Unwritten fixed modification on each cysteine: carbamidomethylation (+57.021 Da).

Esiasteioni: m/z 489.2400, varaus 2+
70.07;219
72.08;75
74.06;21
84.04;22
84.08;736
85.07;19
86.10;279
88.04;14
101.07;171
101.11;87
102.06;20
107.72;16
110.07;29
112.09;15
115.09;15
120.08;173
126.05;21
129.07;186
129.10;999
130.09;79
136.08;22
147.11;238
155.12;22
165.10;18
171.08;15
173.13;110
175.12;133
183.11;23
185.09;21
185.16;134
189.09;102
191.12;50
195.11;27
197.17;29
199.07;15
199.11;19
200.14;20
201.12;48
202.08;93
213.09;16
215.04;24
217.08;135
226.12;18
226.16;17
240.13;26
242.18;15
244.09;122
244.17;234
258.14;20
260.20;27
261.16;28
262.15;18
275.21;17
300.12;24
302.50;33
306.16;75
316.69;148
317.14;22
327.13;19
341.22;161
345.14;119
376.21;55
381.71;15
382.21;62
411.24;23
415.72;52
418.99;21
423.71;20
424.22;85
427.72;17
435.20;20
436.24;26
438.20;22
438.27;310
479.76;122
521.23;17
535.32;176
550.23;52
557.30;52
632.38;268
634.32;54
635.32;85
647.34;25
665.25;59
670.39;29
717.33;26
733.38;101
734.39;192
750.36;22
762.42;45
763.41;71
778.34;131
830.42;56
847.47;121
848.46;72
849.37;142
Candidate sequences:
- KALDDEMR | fairly high, 90%
PTMs: none
Elemental formula: C39H68N12O15S
Calculated mass: 976.4648 Da
Matched intensity: 22%
Cleavages seen: 7 of 7
Source protein: MICOS complex subunit MIC60 (100123668, A0A7M7LUE4)
Neutral mass: 976.465 Da
Residues whose order the peaks leave open: none
Annotation:
- imm(E-H2O), 84.04
- imm(K-NH3), 84.08
- imm(L/I), 86.10
- imm(D), 88.04
- a1, 101.11
- imm(E), 102.06
- imm(R-NH3), 112.09
- y1, 175.12
- b2-NH3, 183.11
- b2, 200.14
- y2, 306.16
- y3, 435.20
- y4, 550.23
- y5, 665.25
- y6, 778.34
- y7, 849.37

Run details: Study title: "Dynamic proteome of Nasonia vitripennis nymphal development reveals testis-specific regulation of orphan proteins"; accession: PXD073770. Origin (species): Nasonia vitripennis. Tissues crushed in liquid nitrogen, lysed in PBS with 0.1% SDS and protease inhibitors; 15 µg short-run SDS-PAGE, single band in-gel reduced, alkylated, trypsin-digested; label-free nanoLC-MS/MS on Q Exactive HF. Protease: trypsin. The experiment used Q Exactive HF as its mass spectrometer.